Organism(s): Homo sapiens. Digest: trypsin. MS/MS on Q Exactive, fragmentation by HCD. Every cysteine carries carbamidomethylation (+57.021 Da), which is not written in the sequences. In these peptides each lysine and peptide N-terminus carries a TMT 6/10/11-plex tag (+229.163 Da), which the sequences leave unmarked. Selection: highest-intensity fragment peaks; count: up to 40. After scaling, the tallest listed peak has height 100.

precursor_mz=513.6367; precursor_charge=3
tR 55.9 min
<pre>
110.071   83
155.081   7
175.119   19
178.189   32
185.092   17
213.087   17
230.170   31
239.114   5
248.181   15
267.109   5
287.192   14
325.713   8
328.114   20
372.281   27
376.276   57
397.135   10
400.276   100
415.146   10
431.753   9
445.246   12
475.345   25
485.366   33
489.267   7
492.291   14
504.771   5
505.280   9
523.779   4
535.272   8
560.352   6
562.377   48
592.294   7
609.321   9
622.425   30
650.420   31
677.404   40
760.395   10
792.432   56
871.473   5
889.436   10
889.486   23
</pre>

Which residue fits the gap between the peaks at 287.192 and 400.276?
Here the gap is 113.084, a match for leucine or isoleucine (L/I) with its residue mass of 113.084.

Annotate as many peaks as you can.
110.07 (imm. H); 185.09 (internal PD-CO); 213.09 (internal PD); 230.17 (intact tag); 287.19 (b1); 325.71 (b4^2); 328.11 (internal PDD); 372.28 (a2); 376.28 (y1); 400.28 (b2); 415.15 (internal PDDS); 431.75 (b6^2); 445.25 (y6^2); 475.35 (y2); 485.37 (a3); 489.27 (b7^2); 504.77 (y7-H2O^2); 523.78 (b8-H2O^2); 562.38 (y3); 622.43 (a4); 650.42 (b4); 677.40 (y4); 792.43 (y5); 871.47 (y6-H2O); 889.49 (y6)

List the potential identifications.
GLIHPDDSVK
P(correct): 0.99